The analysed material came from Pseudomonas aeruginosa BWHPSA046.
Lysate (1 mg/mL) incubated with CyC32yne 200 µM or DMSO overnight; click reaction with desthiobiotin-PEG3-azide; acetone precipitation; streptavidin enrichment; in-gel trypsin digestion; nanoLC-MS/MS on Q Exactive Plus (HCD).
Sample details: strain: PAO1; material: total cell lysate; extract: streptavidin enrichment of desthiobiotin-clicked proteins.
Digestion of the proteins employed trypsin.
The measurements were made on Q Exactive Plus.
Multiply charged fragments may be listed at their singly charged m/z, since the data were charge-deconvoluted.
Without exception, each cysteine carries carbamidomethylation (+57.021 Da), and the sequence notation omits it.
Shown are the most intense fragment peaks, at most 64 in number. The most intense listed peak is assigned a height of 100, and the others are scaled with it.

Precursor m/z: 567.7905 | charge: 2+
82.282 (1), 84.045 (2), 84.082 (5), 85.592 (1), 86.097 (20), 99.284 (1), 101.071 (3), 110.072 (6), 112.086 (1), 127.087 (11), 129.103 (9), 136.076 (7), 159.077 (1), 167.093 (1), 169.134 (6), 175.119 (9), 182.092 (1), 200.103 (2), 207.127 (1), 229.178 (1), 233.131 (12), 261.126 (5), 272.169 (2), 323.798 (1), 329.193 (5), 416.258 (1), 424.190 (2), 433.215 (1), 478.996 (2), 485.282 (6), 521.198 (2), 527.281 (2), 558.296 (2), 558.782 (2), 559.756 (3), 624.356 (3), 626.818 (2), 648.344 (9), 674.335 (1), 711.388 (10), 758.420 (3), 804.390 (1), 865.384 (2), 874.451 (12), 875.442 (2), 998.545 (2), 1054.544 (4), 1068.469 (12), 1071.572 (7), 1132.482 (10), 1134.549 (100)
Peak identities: y1 +R at 175.119, y5 at 624.356, y6 +S at 711.388, y7 +Y at 874.451, b2 +M(ox)L at 261.126, b3 +Y at 424.190, a2 at 233.131, precursor-H2O²⁺ at 558.782, imm Q-NH3 at 84.045, imm L/I at 86.097, imm Q at 101.071, imm H at 110.072, imm R-NH3 at 112.086, imm Y at 136.076
Top candidate: M(ox)LYSLAQHR (0.95)
Chemical formula: C49H79N15O14S; Monoisotopic mass: 1133.5652 Da; Bonds covered: 4 of 8; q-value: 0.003; Measured neutral mass: 1133.566 Da